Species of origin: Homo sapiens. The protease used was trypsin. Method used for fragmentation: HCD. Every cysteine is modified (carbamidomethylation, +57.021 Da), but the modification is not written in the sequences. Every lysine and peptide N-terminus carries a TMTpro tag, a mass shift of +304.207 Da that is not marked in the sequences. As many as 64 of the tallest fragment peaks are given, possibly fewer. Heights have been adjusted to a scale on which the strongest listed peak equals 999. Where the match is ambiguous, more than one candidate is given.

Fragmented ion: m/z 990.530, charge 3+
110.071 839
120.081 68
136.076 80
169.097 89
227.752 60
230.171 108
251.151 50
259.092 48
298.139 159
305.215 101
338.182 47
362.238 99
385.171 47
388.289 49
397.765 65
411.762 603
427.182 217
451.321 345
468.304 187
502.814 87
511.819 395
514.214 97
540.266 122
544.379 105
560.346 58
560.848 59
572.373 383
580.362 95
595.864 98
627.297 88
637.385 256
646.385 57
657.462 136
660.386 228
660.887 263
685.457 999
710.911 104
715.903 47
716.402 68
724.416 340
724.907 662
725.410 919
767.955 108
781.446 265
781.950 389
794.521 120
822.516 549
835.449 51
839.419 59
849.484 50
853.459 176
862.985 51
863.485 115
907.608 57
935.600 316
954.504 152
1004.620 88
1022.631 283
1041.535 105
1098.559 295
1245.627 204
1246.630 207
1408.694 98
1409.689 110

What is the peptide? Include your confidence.
GPLLHISPAEELYFGSTESGEK, probability 99%

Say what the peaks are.
685.457 [b4], 725.410 [b11²⁺ iso1], 110.071 [imm H], 724.907 [b11²⁺], 411.762 [b5²⁺], 822.516 [b5], 511.819 [b7²⁺], 781.950 [b12²⁺ iso1], 572.373 [b3], 451.321 [y1], 724.416 [y4], 935.600 [b6], 1098.559 [y8], 1022.631 [b7], 781.446 [b12²⁺], 660.887 [b10²⁺ iso1], 637.385 [y3], 660.386 [b10²⁺], 427.182 [internal PAEE], 1246.630 [y9 iso1], 1245.627 [y9], 468.304 [b6²⁺], 853.459 [y5], 298.139 [internal PAE], 954.504 [y6], 657.462 [a4], 540.266 [internal PAEEL], 794.521 [a5], 1409.689 [y10 iso1], 544.379 [a3], 1041.535 [y7], 305.215 [intact tag], 362.238 [b1], 595.864 [b9²⁺], 1408.694 [y10], 580.362 [y2], 169.097 [internal PA], 1004.620 [b7-H2O], 502.814 [b7-H2O²⁺], 136.076 [imm Y], 120.081 [imm F], 716.402 [b11-H2O²⁺ iso1], 560.848 [b8²⁺ iso1], 560.346 [b8²⁺], 907.608 [a6], 862.985 [b13²⁺], 835.449 [y5-H2O], 251.151 [internal LH], 259.092 [internal EE], 338.182 [internal HIS], 715.903 [b11-H2O²⁺], 385.171 [internal SPAE]

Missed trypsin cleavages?
Count: 0.

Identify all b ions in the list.
b1, b3, b4, b5, b6, b7, b8, b9, b10, b11, b12 and b13.

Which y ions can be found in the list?
y1, y2, y3, y4, y5, y6, y7, y8, y9 and y10.